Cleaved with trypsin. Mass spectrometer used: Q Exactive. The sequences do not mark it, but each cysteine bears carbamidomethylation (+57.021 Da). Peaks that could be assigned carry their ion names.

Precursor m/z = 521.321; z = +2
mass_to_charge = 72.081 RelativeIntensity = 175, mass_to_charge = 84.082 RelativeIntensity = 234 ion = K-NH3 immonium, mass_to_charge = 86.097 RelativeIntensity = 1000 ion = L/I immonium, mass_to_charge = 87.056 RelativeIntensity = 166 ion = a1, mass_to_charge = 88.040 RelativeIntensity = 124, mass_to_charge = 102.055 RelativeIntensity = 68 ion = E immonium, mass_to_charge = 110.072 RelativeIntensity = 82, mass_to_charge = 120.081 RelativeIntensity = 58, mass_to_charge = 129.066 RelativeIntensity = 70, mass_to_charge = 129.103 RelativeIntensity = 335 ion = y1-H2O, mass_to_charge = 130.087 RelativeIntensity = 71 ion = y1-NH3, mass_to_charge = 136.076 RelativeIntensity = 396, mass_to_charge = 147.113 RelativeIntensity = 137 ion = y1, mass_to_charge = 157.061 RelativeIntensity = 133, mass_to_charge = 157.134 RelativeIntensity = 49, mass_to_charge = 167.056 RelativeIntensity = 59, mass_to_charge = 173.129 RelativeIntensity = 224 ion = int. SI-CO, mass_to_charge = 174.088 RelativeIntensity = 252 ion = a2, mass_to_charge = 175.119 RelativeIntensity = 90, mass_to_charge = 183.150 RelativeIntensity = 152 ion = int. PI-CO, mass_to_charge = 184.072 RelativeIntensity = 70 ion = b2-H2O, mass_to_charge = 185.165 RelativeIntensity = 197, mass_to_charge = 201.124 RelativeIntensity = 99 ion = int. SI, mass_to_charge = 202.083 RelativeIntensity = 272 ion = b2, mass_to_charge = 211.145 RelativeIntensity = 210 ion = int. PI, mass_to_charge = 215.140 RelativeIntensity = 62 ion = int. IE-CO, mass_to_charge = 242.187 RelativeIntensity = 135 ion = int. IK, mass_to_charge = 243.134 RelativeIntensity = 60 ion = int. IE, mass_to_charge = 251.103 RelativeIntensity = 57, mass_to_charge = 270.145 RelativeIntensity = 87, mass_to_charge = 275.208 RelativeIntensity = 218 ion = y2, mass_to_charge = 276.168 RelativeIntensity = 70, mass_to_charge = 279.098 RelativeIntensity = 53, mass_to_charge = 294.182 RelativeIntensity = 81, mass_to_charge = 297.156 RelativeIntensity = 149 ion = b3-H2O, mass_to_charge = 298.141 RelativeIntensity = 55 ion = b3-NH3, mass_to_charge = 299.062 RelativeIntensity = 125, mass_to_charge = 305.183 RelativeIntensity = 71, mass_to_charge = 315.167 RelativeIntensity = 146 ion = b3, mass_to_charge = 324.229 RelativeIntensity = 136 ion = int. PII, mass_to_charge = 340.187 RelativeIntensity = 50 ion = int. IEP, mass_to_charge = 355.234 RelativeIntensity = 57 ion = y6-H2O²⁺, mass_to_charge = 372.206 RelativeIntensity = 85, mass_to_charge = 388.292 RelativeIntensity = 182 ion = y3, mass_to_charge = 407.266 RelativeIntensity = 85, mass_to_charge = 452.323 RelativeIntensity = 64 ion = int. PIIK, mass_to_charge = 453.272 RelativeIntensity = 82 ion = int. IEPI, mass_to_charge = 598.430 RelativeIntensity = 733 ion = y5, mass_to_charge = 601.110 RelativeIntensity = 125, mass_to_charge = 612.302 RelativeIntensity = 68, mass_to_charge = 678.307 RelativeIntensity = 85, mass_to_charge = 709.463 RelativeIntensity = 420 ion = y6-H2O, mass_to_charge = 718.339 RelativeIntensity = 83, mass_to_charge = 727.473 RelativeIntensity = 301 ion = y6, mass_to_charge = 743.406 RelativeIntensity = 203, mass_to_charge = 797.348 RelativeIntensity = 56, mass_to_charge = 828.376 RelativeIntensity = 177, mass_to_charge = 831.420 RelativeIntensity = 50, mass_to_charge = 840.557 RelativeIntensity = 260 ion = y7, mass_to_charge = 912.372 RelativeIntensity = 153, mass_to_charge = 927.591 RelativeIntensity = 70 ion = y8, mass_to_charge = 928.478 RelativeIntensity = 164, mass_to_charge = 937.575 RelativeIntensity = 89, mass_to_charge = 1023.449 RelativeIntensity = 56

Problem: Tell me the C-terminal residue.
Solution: K, that is, lysine.

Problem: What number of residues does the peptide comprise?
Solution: Peptide length = 9 residues.

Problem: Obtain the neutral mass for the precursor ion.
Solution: Multiplying (m/z − 1.00728) by 2 gives a neutral mass of 1040.627 Da.

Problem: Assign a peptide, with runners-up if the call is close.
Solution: NSIEPIIKK
Probability correct: 0.99

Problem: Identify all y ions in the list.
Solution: y1, y2, y3, y5, y6, y7 and y8.

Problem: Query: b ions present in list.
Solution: b2 and b3.